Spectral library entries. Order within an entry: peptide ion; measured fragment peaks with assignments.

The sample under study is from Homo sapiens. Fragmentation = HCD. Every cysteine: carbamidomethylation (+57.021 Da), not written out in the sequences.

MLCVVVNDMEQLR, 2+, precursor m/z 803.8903
133.043,34 "imm C(cam)" | 172.116,10 | 173.128,34 | 175.119,25 "y1" | 186.087,10 | 201.123,16 | 217.137,41 "a2" | 232.111,32 "internal CV-CO" | 235.107,21 | 245.132,25 "b2"
260.106,31 "internal CV" | 263.103,18 | 314.153,35 | 359.174,24 "internal CVV" | 392.145,24 | 398.219,11 | 405.162,68 "b3" | 413.221,24 | 416.262,10 "y3" | 475.228,12
504.231,22 "b4" | 545.304,10 "y4" | 603.299,10 "b5" | 620.317,18 | 676.344,35 "y5" | 689.357,16 | 706.394,10 | 743.434,10 | 751.356,27 | 791.369,20 "y6"
864.443,18 | 905.414,70 "y7" | 959.560,10 | 1004.482,98 "y8" | 1044.555,13 | 1103.551,100 "y9" | 1202.618,42 "y10" | 1211.558,19 | 1298.668,33 | 1362.645,22 "y11"
Match confidence: 0.99

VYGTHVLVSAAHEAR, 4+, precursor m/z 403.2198
110.072,55 "imm H" | 120.082,9 | 129.103,42 | 130.087,8 | 136.077,80 "imm Y" | 147.113,28 | 171.150,61 | 175.120,64 "y1" | 185.166,33 | 186.125,27
199.145,8 | 202.108,27 | 209.140,8 | 213.161,9 | 235.122,9 | 235.146,32 "a2" | 237.136,18 | 246.157,44 "y2" | 256.633,31 "y4 2+" | 278.155,33
288.205,10 | 296.136,9 "internal GTH" | 338.184,8 "internal THV" | 375.202,28 "y3" | 386.216,9 | 419.208,20 | 512.261,32 "y4" | 534.233,83 | 569.308,31 | 583.298,29 "y5"
590.263,11 | 591.249,41 | 605.270,100 | 608.275,29 | 654.333,11 "y6" | 676.343,76 | 704.343,63 | 707.345,23 | 741.369,46 "y7" | 840.441,11 "y8"
Match confidence: 0.99

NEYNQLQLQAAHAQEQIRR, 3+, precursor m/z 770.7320
173.129,40 | 175.119,10 "y1" | 199.072,14 | 201.124,19 | 216.098,34 "a2" | 226.083,21 "b2-H2O" | 244.093,58 "b2" | 310.176,16 | 389.147,8 "b3-H2O" | 406.174,7 "internal YNQ"
407.157,27 "b3" | 519.286,7 "y8 2+" | 540.268,18 | 590.323,14 "y10 2+" | 612.276,12 | 621.278,10 | 632.231,7 "b5-NH3" | 654.352,24 "y11 2+" | 710.894,44 "y12 2+" | 721.340,9
740.387,14 | 766.413,21 "y13-NH3 2+" | 774.923,84 "y13 2+" | 831.465,85 "y14 2+" | 836.457,8 | 869.427,12 | 886.983,19 "y15-NH3 2+" | 895.494,49 "y15 2+" | 935.493,8 | 944.002,18 "y16-NH3 2+"
952.515,100 "y16 2+" | 958.003,9 | 998.469,10 | 1025.535,20 "y17-NH3 2+" | 1034.049,94 "y17 2+" | 1085.505,13 | 1103.562,20 | 1223.551,12 | 1241.556,11 | 1339.538,7
Match confidence: 0.99

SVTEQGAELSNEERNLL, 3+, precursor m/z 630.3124
101.071,9 "imm Q" | 102.055,19 "imm E" | 114.091,8 "y1-H2O" | 129.066,7 "internal GA" | 132.102,25 "y1" | 136.076,8 | 147.112,8 | 159.113,100 "a2" | 183.149,17 | 185.164,14
187.108,35 "b2" | 201.123,8 "internal VT" | 203.103,8 "internal TE-CO" | 211.143,18 | 215.139,7 | 231.097,23 "internal TE" | 240.098,6 "internal EQ-H2O" | 258.109,15 "internal EQ" | 288.155,16 "b3" | 359.156,15 "internal TEQ"
369.143,8 | 399.186,6 "b4-H2O" | 487.216,8 | 515.328,8 "y4" | 524.268,23 | 602.274,7 "b6" | 644.373,33 "y5" | 730.314,9 | 773.418,31 "y6" | 784.348,15 "b8-H2O"
802.349,15 "b8" | 837.395,7 | 843.395,8 "y15-NH3 2+" | 887.452,44 "y7" | 957.455,17 "y8-NH3" | 958.470,8 | 974.491,47 "y8" | 975.482,20 | 1087.571,19 "y9" | 1100.490,8
Match confidence: 0.99